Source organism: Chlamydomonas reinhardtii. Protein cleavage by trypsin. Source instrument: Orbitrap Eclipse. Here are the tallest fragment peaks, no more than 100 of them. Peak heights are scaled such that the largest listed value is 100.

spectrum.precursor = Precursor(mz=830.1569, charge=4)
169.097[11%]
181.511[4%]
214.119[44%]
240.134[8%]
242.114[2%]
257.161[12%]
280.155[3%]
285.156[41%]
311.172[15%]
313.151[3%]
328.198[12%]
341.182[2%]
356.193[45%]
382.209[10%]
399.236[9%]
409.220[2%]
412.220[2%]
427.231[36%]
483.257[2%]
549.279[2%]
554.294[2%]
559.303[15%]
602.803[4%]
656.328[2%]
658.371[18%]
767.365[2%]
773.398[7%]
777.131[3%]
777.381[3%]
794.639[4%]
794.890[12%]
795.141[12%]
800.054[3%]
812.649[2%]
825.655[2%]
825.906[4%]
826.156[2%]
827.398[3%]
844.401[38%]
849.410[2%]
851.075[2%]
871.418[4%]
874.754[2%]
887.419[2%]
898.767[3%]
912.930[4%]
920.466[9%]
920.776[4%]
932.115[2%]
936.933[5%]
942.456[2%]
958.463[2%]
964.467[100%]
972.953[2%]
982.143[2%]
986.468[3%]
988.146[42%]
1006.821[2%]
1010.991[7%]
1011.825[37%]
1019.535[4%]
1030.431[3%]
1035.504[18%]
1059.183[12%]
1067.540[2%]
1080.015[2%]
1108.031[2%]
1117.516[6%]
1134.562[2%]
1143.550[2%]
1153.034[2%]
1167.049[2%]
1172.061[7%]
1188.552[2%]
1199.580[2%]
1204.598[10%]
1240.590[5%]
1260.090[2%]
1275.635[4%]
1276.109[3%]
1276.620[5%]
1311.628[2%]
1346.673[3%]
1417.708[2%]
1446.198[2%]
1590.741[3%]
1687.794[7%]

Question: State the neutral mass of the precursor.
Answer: M = (m/z − 1.00728) × 4 = 3316.598 Da.

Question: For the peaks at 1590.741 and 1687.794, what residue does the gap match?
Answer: The gap comes to 97.053. The residue that fits is proline (P), residue mass 97.053.

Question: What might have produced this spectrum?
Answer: AAAAAAPTAAAHGAGHPVHPPGAC(+57.02)ADVFDVPVGMR, probability 0.99

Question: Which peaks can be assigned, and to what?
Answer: 559.303 is y5, 280.155 is y5++, 658.371 is y6, 773.398 is y7, 920.466 is y8, 1019.535 is y9, 1134.562 is y10, 1590.741 is y15, 1687.794 is y16, 844.401 is y16++, 912.930 is y17++, 1010.991 is y19++, 1108.031 is y21++, 1143.550 is y22++, 1172.061 is y23++, 1240.590 is y24++, 827.398 is y24+++, 1276.109 is y25++, 851.075 is y25+++, 1311.628 is y26++, 874.754 is y26+++, 932.115 is y28+++, 1446.198 is y29++, 964.467 is y29+++, 988.146 is y30+++, 1011.825 is y31+++, 1035.504 is y32+++, 1059.183 is y33+++, 794.639 is y33++++, 214.119 is b3, 285.156 is b4, 356.193 is b5, 427.231 is b6, 1199.580 is b27++, 800.054 is b27+++, 887.419 is b29+++, 409.220 is b6-H2O, 257.161 is a4, 328.198 is a5, 399.236 is a6, 825.655 is precursor-H2O++++, 825.906 is precursor-NH3++++, 169.097 is int(AP), 240.134 is int(AAP), 311.172 is int(AAAP), 341.182 is int(AAPT), 412.220 is int(PTAAA), 549.279 is int(PTAAAH), 794.890 is y33++++ isotope, 795.141 is y33++++ 2nd isotope, 826.156 is precursor-NH3++++ isotope, 1276.620 is y25++ isotope